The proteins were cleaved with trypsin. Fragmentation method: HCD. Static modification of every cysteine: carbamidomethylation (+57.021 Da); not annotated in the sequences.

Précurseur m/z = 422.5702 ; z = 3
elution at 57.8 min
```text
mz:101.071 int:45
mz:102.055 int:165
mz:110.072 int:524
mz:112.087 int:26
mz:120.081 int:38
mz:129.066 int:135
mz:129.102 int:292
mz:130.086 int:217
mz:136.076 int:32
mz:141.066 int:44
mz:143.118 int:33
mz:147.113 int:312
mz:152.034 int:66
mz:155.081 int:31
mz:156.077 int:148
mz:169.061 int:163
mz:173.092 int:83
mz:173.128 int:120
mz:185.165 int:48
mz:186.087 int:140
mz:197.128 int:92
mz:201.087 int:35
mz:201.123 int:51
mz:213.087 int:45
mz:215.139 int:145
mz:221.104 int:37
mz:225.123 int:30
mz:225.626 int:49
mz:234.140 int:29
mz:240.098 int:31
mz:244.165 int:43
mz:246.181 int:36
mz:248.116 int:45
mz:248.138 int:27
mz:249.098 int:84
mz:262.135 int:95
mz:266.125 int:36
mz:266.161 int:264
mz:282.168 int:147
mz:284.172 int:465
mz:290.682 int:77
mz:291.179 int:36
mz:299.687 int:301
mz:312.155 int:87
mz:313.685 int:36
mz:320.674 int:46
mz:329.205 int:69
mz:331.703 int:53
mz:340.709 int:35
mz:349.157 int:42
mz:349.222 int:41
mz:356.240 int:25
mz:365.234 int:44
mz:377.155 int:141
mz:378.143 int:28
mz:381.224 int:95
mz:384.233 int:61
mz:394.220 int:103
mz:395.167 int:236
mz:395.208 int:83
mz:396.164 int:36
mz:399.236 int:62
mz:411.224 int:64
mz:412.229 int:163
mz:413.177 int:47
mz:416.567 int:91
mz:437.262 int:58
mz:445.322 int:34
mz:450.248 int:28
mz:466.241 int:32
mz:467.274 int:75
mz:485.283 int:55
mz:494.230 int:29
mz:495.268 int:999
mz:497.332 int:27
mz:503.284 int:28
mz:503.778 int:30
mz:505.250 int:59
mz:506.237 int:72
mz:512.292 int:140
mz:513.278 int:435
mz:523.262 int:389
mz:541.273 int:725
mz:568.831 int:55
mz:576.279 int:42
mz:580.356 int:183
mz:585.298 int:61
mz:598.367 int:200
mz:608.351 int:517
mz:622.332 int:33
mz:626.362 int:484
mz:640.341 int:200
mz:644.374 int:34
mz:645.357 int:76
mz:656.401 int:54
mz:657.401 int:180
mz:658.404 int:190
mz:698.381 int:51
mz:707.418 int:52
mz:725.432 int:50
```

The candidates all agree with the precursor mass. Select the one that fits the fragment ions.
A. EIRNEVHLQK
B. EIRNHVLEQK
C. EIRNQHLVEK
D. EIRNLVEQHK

Choose D, EIRNLVEQHK. A count of matched b and y ions gives 5 for A, 5 for B, 5 for C and 13 for D.

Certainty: almost certain
Labelled peaks: 147.113 -> y1, 284.172 -> y2, 412.229 -> y3, 541.273 -> y4, 640.341 -> y5, 320.674 -> y5²⁺, 512.292 -> y8²⁺, 568.831 -> y9²⁺, 399.236 -> b3, 513.278 -> b4, 626.362 -> b5, 313.685 -> b5²⁺, 725.432 -> b6, 129.102 -> y1-H2O, 130.086 -> y1-NH3, 266.161 -> y2-H2O, 394.220 -> y3-H2O, 395.208 -> y3-NH3, 523.262 -> y4-H2O, 262.135 -> y4-H2O²⁺, 622.332 -> y5-H2O, 503.284 -> y8-H2O²⁺, 503.778 -> y8-NH3²⁺, 225.123 -> b2-H2O, 381.224 -> b3-H2O, 495.268 -> b4-H2O, 248.138 -> b4-H2O²⁺, 608.351 -> b5-H2O, 707.418 -> b6-H2O, 102.055 -> a1, 215.139 -> a2, 485.283 -> a4, 598.367 -> a5, 416.567 -> parent-H2O³⁺, 266.125 -> QH internal, 377.155 -> EQH-H2O internal, 384.233 -> IRN internal, 395.167 -> EQH internal, 101.071 -> imm. Q, 110.072 -> imm. H, 112.087 -> imm. R-NH3